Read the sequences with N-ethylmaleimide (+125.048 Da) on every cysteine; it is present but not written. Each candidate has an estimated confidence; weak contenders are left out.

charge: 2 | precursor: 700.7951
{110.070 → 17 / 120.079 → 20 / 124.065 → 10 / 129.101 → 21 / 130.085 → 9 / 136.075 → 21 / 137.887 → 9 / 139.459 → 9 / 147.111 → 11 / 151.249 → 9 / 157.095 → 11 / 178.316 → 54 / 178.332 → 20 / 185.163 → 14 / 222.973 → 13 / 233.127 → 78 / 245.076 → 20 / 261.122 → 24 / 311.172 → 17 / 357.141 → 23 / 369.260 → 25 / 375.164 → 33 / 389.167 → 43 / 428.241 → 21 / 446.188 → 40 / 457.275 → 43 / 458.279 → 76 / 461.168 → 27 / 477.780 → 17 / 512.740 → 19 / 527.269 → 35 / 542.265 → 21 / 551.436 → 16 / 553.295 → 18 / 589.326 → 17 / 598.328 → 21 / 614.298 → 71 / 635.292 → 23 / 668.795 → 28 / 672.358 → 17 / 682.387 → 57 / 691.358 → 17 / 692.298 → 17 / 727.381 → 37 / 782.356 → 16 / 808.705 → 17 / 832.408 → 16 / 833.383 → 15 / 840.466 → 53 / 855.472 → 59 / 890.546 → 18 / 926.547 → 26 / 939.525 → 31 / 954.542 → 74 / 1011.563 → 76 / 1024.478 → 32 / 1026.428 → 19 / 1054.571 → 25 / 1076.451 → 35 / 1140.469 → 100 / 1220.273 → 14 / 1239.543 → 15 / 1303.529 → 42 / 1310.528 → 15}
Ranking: {"PYNEDFM[+15.9949]LCK": 0.99}
Mods: oxidation on M7
Calculated mass: 1399.5788 Da
Error: -2.3 ppm
Share of listed intensity explained: 25%
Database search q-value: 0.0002
Precursor neutral mass: 1399.576 Da
Residues the ladder does not order: E4-D5, M7-L8
Labelled peaks: 120.08 = imm. F | 129.10 = y1-H2O | 130.09 = y1-NH3 | 136.08 = imm. Y | 147.11 = y1 | 233.13 = a2 | 261.12 = b2 | 375.16 = b3 | 635.29 = y4 | 668.80 = p-CH4SO^2 | 782.36 = y5 | 833.38 = y6-CH4SO | 1026.43 = b8 | 1140.47 = y8 | 1303.53 = y9

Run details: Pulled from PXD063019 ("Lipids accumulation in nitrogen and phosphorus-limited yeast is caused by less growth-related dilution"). The study's record names Yarrowia lipolytica and Rhodotorula toruloides. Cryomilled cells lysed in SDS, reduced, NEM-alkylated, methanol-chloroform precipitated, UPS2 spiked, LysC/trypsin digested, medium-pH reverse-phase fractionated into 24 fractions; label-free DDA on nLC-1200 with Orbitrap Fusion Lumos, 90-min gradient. Proteolysis: trypsin. MS2 fragmentation method: HCD.